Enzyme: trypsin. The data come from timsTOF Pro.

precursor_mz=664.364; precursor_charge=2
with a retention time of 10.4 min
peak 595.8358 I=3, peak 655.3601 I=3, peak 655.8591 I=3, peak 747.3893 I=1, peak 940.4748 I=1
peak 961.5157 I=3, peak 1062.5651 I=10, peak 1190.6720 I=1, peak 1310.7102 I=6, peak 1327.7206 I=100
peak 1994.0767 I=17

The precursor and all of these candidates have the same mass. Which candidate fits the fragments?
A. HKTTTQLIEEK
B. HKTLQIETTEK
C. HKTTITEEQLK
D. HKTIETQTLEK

C.

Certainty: almost certain
Fragment matches:
747.3893	y6
961.5157	y8
1062.5651	y9
1190.6720	y10
595.8358	y10++
940.4748	b8
655.3601	precursor-H2O++
655.8591	precursor-NH3++
1327.7206	precursor